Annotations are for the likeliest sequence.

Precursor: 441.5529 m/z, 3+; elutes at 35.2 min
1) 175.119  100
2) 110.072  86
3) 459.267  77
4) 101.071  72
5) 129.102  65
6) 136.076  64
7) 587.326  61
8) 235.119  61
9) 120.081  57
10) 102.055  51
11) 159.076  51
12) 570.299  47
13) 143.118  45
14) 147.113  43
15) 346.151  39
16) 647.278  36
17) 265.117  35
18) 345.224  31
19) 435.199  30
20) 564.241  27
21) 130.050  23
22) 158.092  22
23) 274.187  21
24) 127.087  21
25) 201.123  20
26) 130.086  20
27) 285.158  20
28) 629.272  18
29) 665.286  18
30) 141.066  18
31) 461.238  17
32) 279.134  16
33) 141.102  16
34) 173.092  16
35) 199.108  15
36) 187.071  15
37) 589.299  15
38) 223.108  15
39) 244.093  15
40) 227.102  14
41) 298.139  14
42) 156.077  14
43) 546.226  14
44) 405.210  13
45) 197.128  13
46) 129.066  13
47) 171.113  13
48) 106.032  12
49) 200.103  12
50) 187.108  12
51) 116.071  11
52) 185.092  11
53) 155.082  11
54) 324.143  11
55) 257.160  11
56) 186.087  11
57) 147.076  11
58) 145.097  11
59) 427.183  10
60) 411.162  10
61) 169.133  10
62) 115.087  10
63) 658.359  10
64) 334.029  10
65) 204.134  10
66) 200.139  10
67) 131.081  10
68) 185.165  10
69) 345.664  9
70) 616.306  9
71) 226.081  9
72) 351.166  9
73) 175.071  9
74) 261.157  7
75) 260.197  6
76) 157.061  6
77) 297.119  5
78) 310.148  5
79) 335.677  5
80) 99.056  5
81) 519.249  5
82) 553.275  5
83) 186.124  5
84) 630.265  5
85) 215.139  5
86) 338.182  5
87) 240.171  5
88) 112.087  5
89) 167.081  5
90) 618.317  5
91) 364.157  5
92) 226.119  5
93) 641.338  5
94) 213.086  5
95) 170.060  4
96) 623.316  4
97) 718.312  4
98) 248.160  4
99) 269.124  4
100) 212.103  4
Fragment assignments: 175.12 is y1 +R, 274.19 is y2 +V, 345.22 is y3 +A, 459.27 is y4 +N, 587.33 is y5 +Q, 658.36 is y6 +A, 235.12 is b2 +HP, 364.16 is b3 +E, 435.20 is b4 +A, 564.24 is b5 +E, 665.29 is b6 +T, 158.09 is y1-NH3, 257.16 is y2-NH3, 570.30 is y5-NH3, 641.34 is y6-NH3, 346.15 is b3-H2O, 546.23 is b5-H2O, 647.28 is b6-H2O, 324.14 is b6-H2O^2, 718.31 is b7-H2O, 298.14 is int(PEA), 427.18 is int(PEAE), 101.07 is imm(Q), 102.06 is imm(E), 110.07 is imm(H), 112.09 is imm(R-NH3)
Match: HPEAETAQNAVR
Conf.: 0.99
Mods: none
Error: -0.5 ppm
Bonds covered: 10 of 11
Protein's organism: Danio rerio
Measured neutral mass: 1321.637 Da
Residues whose order the peaks leave open: H1-P2

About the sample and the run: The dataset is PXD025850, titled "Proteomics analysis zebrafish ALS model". The origin of the sample is Danio rerio. Conditions of this sample: material: whole larvae; time: 6 days post fertilization. Digestion enzyme: trypsin. Measured on Q Exactive.